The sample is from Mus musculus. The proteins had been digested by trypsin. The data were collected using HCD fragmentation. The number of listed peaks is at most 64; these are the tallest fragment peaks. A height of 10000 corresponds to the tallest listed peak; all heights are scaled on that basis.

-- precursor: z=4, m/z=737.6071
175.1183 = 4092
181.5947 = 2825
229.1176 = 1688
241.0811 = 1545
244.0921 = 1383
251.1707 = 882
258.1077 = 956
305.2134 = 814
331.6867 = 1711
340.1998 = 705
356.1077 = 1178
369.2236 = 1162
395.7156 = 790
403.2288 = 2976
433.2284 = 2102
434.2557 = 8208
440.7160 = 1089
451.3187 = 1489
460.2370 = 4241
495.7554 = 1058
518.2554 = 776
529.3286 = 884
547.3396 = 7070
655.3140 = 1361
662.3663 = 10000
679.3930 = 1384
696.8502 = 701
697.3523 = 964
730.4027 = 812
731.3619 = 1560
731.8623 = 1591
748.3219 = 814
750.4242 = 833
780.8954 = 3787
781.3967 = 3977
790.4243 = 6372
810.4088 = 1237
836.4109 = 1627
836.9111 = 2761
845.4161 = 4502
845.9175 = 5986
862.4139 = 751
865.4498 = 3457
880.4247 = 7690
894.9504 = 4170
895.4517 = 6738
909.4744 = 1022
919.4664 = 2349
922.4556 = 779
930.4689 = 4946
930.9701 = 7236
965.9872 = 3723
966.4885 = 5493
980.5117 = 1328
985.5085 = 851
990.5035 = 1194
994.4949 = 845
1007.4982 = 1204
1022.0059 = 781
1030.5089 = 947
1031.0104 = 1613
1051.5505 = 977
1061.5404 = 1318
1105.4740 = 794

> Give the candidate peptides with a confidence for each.
[TMTpro]-EIDQEAAVEVS[Phospho]QLRDPQHDLDR
Estimated confidence: 99%

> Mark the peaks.
175.1183 y1+, 229.1176 int. ID, 244.0921 int. DQ, 258.1077 int. QE, 305.2134 cleaved tag, 403.2288 y3+, 434.2557 b1+, 440.7160 y7++, 518.2554 y4+, 529.3286 b2-H2O+, 547.3396 b2+, 655.3140 y5+, 662.3663 b3+, 696.8502 y11++, 697.3523 y11++ isotope, 731.3619 y12-H3PO4++, 731.8623 y12-H3PO4++ isotope, 780.8954 y13-H3PO4++, 781.3967 y13-H3PO4++ isotope, 790.4243 b4+, 845.4161 y14-H3PO4++, 845.9175 y14-H3PO4++ isotope, 862.4139 y7-H2O+, 880.4247 y7+, 894.9504 y15-H3PO4++, 895.4517 y15-H3PO4++ isotope, 919.4664 b5+, 930.4689 y16-H3PO4++, 930.9701 y16-H3PO4++ isotope, 965.9872 y17-H3PO4++, 966.4885 y17-H3PO4++ isotope, 985.5085 b15-H3PO4++, 990.5035 b6+, 1030.5089 y18-H3PO4++, 1031.0104 y18-H3PO4++ isotope, 1061.5404 b7+